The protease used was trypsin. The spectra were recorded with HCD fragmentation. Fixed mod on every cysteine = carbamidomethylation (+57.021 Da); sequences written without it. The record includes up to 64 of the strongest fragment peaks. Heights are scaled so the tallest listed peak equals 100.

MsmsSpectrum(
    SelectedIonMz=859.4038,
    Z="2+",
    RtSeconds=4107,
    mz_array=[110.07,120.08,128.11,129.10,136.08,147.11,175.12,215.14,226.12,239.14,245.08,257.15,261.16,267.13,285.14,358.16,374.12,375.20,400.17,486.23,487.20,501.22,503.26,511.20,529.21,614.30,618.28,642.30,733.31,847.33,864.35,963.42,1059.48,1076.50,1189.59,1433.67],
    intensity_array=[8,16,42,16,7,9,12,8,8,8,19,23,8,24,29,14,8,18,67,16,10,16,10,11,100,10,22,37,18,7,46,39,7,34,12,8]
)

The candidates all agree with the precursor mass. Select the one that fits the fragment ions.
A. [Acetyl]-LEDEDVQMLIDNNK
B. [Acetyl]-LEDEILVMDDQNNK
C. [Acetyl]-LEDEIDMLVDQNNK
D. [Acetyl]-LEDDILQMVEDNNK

Choice B ([Acetyl]-LEDEILVMDDQNNK).

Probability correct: 0.99
Annotation: 529.21 = b4, 400.17 = b3, 864.35 = y7, 128.11 = a1, 963.42 = y8, 642.30 = b5, 1076.50 = y9, 285.14 = b2, 267.13 = b2-H2O, 257.15 = a2, 618.28 = y5, 245.08 = int ED, 733.31 = y6, 375.20 = y3, 486.23 = y4-NH3, 129.10 = y1-H2O, 501.22 = a4, 1189.59 = y10, 511.20 = b4-H2O, 614.30 = a5, 487.20 = int EDEI, 503.26 = y4, 147.11 = y1, 261.16 = y2, 1433.67 = y12, 374.12 = int EDE, 847.33 = y7-NH3, 1059.48 = y9-NH3